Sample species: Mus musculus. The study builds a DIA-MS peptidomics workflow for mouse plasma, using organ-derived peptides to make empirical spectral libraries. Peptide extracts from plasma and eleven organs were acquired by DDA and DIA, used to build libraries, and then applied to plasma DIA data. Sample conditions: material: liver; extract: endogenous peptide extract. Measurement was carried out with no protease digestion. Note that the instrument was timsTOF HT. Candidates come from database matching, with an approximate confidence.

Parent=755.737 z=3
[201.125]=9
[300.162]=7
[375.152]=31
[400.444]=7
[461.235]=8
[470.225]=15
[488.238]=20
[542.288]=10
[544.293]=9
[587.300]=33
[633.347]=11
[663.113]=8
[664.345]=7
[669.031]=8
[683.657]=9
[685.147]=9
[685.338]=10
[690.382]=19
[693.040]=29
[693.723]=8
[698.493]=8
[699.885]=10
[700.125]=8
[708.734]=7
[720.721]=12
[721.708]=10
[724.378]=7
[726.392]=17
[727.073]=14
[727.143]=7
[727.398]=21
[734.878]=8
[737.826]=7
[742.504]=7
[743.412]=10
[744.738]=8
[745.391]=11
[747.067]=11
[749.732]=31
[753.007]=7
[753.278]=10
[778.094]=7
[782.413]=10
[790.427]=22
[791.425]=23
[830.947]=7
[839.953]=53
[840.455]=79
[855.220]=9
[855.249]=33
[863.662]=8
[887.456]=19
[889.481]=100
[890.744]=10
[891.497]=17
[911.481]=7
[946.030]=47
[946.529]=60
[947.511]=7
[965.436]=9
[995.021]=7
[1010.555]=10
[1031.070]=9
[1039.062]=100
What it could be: {"STGELVVQWHLKPVEQEAKS": "90%"}
Intensity explained: 59%; Cleavages seen: 9 of 19; Protein: Large ribosomal subunit protein uL30m (Mrpl30, Q9D7N6)
Labelled peaks:
- b4, 375.152
- b5-H2O, 470.225
- b5, 488.238
- b6, 587.300
- y11++, 633.347
- y18+++, 693.040
- y12++, 726.392
- precursor-H2O+++, 749.732
- y13++, 790.427
- y14-H2O++, 830.947
- y14++, 839.953
- y14++ M+1, 840.455
- y8, 887.456
- y15++, 889.481
- y16++, 946.030
- y16++ M+1, 946.529
- y17++, 1010.555
- y18++, 1039.062